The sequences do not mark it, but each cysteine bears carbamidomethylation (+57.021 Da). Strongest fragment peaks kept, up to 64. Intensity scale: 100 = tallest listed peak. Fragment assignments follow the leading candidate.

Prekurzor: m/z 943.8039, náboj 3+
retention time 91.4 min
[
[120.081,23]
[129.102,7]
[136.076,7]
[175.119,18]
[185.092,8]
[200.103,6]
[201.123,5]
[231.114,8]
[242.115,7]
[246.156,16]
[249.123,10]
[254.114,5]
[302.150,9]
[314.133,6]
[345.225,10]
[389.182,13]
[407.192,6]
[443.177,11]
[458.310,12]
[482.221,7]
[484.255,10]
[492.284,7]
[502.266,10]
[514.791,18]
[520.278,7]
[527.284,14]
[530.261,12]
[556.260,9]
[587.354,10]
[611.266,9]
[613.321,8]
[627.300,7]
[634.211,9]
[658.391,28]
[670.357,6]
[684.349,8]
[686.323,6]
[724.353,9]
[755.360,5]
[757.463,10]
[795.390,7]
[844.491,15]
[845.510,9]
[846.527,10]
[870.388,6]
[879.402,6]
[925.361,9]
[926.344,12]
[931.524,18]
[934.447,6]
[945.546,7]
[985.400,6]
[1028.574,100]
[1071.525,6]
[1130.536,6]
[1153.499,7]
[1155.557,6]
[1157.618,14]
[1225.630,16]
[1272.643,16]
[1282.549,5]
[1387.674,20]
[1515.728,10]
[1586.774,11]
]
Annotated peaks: y1 175.119, y2 246.156, y3 345.225, y4 458.310, y5 587.354, y6 658.391, y7 757.463, y8 844.491, y9 931.524, y10 1028.574, y10++ 514.791, y11 1157.618, y12 1272.643, y13 1387.674, y14 1515.728, y15 1586.774, y20++ 1071.525, y22++ 1155.557, b2 249.123, b4 407.192, b5 520.278, b11 1130.536, b2-H2O 231.114, b3-H2O 302.150, b4-H2O 389.182, b5-H2O 502.266, b7-H2O 670.357, a5 492.284, internal PS 185.092, internal AQ 200.103, internal SL 201.123, internal PTD 314.133, internal PTDE 443.177, internal PAPTD 482.221, internal PTDEL 556.260, internal PAPTDE 611.266, internal PTDELA 627.300, Imm-F 120.081
Call: FTASLPAPTDELAQDDEPSSVAELVAR
Reliability: secure
Alternative assignments: none in contention
Modifications: none | Molecular formula: C122H193N31O46 | Theoretical neutral mass: 2828.3716 Da | Share of listed intensity explained: 70% | Bonds covered: 20 of 26 | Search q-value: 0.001 | Measured neutral mass: 2828.390 Da | Residues the ladder does not order: F1-T2, A3-S4, P6-A7, P8-E11

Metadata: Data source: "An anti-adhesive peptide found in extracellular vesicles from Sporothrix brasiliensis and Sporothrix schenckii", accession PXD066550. In terms of species, the sample is from Sporothrix sp. Extracellular vesicles were isolated from two sporotrichosis agents, Sporothrix brasiliensis and Sporothrix schenckii, grown on solid medium, and their protein cargo was characterised by label-free proteomics to find shared and species-specific components. Three biological replicates per species were run, mostly in technical duplicate. Digested with trypsin. These are HCD spectra acquired on Orbitrap Exploris 480.